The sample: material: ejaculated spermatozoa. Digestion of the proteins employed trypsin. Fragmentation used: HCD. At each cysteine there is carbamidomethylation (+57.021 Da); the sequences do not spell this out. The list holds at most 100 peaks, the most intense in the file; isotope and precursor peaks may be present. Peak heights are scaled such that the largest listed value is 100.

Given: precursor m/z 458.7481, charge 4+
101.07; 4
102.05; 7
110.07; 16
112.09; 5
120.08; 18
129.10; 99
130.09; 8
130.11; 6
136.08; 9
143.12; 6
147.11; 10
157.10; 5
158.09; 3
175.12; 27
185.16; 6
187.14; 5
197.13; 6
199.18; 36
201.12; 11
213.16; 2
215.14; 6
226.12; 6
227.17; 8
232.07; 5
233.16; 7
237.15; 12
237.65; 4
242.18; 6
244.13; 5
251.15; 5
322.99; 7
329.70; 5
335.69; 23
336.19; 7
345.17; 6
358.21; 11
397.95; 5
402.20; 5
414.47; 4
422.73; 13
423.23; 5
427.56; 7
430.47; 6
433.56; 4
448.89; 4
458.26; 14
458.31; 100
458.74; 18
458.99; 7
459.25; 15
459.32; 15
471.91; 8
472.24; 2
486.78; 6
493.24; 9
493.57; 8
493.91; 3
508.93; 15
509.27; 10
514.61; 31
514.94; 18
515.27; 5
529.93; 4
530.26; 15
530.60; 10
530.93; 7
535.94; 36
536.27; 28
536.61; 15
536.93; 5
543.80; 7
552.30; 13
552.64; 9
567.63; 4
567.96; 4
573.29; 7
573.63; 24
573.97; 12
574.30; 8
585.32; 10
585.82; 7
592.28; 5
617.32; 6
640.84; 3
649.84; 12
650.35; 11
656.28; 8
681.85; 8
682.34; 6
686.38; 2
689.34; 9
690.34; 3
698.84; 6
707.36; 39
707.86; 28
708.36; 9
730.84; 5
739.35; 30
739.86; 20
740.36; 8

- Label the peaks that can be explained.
  175.12 -> y1 +R, 237.15 -> y4^2 +AAR, 358.21 -> y6^2 +IE, 422.73 -> y7^2 +E, 486.78 -> y8^2 +K, 543.80 -> y9^2 +N, 617.32 -> y10^2 +M(+15.99), 681.85 -> y11^2 +E, 739.35 -> y12^2 +D, 493.24 -> y12^3, 535.94 -> y13^3 +K, 402.20 -> y13^4, 573.63 -> y14^3 +L, 430.47 -> y14^4, 227.17 -> b2 +IL, 158.09 -> y1-17, 585.32 -> y10-64^2, 649.84 -> y11-64^2, 707.36 -> y12-64^2, 730.84 -> y12-17^2, 199.18 -> a2, 102.05 -> imm(E), 112.09 -> imm(R-17), 237.65 -> y4^2+i, 423.23 -> y7^2+i, 493.57 -> y12^3+i, 493.91 -> y12^3+2i, 536.27 -> y13^3+i, 536.61 -> y13^3+2i, 573.97 -> y14^3+i, 574.30 -> y14^3+2i, 585.82 -> y10-64^2+i, 650.35 -> y11-64^2+i, 707.86 -> y12-64^2+i, 708.36 -> y12-64^2+2i, 739.86 -> y12^2+i, 740.36 -> y12^2+2i

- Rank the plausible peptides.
  ILKDEM(+15.99)NKEIEAARR (prob. 99%)